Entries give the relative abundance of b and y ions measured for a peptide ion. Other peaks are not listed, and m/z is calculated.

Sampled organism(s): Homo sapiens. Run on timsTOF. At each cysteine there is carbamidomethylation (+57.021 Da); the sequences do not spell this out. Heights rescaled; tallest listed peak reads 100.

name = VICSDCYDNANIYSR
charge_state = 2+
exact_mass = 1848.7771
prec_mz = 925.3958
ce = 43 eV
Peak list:
213.160   81 "b2" | 425.214   48 "y3" | 538.298   100 "y4" | 575.249   57 "b5" | 652.341   56 "y5" | 723.378   99 "y6" |
735.280   94 "b6" | 837.421   54 "y7" | 952.448   89 "y8" | 1013.370   36 "b8" | 1115.512   56 "y9" | 1198.450   35 "b10" |
1275.542   48 "y10" | 1390.569   58 "y11" | 1477.601   11 "y12"

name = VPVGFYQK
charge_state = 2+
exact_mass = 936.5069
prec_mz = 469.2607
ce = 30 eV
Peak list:
197.128   71 "b2" | 275.171   50 "y2" | 353.218   37 "b4" | 438.235   52 "y3" | 585.303   37 "y4" | 642.325   100 "y5" |
741.393   47 "y6" | 838.446   12 "y7"

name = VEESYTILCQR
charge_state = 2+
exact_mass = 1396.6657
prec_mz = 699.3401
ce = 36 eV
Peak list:
229.118   100 "b2" | 358.161   75 "b3" | 445.193   86 "b4" | 689.376   22 "y5" | 709.304   24 "b6" | 790.424   29 "y6" |
935.472   14 "b8" | 953.487   90 "y7" | 1040.519   76 "y8" | 1169.562   20 "y9"